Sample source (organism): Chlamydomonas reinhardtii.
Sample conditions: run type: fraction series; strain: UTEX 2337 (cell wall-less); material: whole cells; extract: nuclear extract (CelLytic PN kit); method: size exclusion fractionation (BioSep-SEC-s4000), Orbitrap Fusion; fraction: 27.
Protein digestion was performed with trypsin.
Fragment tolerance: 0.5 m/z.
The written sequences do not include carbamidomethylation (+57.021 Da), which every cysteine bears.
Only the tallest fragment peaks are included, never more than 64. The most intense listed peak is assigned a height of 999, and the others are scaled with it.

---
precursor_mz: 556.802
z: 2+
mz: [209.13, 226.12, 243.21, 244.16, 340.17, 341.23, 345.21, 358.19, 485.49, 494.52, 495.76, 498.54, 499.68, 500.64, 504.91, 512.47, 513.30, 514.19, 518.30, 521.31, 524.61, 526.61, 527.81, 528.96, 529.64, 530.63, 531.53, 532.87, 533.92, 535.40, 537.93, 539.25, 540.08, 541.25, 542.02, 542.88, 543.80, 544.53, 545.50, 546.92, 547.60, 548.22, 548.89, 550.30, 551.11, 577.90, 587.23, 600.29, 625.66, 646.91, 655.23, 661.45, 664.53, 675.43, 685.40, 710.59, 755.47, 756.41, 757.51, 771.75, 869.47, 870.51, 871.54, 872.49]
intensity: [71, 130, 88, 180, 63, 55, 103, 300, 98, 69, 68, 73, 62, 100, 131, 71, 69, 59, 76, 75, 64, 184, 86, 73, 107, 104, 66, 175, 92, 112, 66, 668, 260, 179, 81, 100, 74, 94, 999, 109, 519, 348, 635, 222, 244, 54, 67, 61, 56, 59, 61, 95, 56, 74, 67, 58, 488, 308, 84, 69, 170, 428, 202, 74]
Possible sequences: {"NKDPAETIPK": "near certain"}
Modifications: none; Elemental formula: C48H81N13O17; Explained intensity: 25%; Bonds covered: 4 of 9; From protein: Uncharacterized protein (CHLRE_12g486050v5, A0A2K3D2E9); Organism: Chlamydomonas reinhardtii; Residues the ladder does not order: N1-K2, P4-E6, T7-I8, P9-K10
Matched peaks: 244.16 [y2], 755.47 [y7], 870.51 [y8], 243.21 [b2], 358.19 [b3], 655.23 [b6], 869.47 [b8], 226.12 [b2-NH3], 547.60 [prec-H2O++], 871.54 [y8 13C]